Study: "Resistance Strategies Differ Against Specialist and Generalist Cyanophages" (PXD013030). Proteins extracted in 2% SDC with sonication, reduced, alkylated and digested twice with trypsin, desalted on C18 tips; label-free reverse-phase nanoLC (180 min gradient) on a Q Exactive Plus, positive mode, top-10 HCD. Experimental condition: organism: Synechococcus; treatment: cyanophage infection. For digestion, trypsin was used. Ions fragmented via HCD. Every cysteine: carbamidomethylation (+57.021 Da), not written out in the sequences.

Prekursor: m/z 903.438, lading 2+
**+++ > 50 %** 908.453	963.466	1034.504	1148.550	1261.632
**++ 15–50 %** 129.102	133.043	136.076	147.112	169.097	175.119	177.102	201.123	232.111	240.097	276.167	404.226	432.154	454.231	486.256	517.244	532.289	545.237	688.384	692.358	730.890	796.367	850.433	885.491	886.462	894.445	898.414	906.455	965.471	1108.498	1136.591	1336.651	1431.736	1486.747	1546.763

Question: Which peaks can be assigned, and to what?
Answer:
ion	m/z
y1 +R	175.119
y2 +T	276.167
y3 +Q	404.226
y4 +Q	532.289
y7 +CTL	906.455
y8 +G	963.466
y9 +A	1034.504
y10 +N	1148.550
y11 +L	1261.632
y13 +GL	1431.736
y14 +D	1546.763
b4	432.154
b5 +L	545.237
a1	133.043
a2	232.111
a5	517.244

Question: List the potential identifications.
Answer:
- CVDGLLNAGCTLQQTR (very strong)